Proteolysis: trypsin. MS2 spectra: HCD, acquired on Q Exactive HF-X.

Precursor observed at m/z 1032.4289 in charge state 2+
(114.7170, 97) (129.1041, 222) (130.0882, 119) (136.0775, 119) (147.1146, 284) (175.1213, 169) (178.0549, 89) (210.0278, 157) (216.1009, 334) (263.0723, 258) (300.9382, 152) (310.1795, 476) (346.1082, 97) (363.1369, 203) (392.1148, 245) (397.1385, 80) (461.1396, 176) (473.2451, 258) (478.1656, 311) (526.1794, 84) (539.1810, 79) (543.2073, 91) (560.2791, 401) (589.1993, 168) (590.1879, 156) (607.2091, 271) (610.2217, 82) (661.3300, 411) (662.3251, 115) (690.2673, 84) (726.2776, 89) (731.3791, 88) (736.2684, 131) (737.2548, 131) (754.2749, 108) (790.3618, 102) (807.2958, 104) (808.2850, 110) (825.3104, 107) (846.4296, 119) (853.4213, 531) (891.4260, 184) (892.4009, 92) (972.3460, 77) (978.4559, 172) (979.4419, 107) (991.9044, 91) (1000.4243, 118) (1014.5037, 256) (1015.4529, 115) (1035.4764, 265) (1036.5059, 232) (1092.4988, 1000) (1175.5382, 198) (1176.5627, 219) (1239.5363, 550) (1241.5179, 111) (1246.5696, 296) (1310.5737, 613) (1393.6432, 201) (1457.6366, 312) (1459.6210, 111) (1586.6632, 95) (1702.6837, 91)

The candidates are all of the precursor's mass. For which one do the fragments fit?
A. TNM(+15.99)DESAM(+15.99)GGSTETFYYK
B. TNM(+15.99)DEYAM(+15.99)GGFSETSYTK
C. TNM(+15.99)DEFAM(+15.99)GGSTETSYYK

Selected: C, TNM(+15.99)DEFAM(+15.99)GGSTETSYYK. Matched fragment ions of the b and y series: 9 for A, 7 for B and 20 for C.

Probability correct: 0.99
Assigned peaks:
y1+: 147.1146
y2+: 310.1795
y3+: 473.2451
y4+: 560.2791
y5+: 661.3300
y6+: 790.3618
y7+: 891.4260
y8+: 978.4559
y9+: 1035.4764
y10+: 1092.4988
y11+: 1239.5363
y12+: 1310.5737
y13+: 1457.6366
b2+: 216.1009
b3+: 363.1369
b4+: 478.1656
b5+: 607.2091
b6+: 754.2749
b7+: 825.3104
b8+: 972.3460
y1-H2O+: 129.1041
y1-NH3+: 130.0882
y11-CH4SO+: 1175.5382
y12-CH4SO+: 1246.5696
y13-CH4SO+: 1393.6432
b3-NH3+: 346.1082
b4-NH3+: 461.1396
b5-CH4SO+: 543.2073
b5-H2O+: 589.1993
b5-NH3+: 590.1879
b6-H2O+: 736.2684
b6-NH3+: 737.2548
b7-NH3+: 808.2850
p-CH4SO++: 1000.4243
internal M(+15.99)D: 263.0723
internal M(+15.99)DE: 392.1148
Imm-Y: 136.0775